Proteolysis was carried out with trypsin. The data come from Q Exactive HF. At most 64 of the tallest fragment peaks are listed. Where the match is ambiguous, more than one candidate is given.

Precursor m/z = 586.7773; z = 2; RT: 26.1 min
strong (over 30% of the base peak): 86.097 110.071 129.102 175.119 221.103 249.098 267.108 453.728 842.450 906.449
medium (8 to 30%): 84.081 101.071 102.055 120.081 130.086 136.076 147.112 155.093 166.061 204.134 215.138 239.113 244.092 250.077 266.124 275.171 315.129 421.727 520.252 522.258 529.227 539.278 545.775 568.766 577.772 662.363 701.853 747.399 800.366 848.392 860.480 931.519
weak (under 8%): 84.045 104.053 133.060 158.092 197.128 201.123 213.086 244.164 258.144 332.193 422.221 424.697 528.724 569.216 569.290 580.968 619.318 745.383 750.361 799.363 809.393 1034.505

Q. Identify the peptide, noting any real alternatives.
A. EHPM(ox)STWIR
Confidence: 99%

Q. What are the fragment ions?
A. {"Imm-E-H2O": 84.045, "Imm-L/I": 86.097, "a1": 102.055, "Imm-M": 104.053, "Imm-H": 110.071, "y1-NH3": 158.092, "y1": 175.119, "a2": 239.113, "b2-H2O": 249.098, "b2": 267.108, "y7-CH4SO(2+)": 421.727, "y7(2+)": 453.728, "y8(2+)": 522.258, "precursor-H2O(2+)": 577.772, "y5": 662.363, "y6": 809.393, "y7-CH4SO": 842.450, "y7": 906.449}